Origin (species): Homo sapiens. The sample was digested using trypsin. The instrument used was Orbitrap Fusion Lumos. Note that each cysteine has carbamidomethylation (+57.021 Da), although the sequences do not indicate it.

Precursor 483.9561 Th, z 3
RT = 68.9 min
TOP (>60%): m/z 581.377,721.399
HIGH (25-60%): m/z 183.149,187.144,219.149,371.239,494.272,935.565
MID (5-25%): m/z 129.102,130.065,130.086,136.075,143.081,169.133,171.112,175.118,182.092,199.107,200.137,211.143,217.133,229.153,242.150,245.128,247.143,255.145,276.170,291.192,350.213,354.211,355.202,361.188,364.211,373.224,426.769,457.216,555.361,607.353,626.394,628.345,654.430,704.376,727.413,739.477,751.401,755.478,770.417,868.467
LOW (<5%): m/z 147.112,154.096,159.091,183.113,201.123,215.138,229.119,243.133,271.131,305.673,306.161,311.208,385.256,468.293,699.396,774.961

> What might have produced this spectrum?
- AAPFKPSAVPLPVR (confident)

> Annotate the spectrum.
y1 = 175.118 | y3 = 371.239 | y5 = 581.377 | y5²⁺ = 291.192 | y9 = 935.565 | b2 = 143.081 | b8 = 770.417 | y3-NH3 = 354.211 | int PFK = 373.224 | int PFKPSA = 628.345

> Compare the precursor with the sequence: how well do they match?
By calculation the m/z is 483.9574, which means an error of -2.7 ppm.

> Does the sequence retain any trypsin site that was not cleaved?
Zero missed sites.

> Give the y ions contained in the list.
y1, y3, y5 and y9.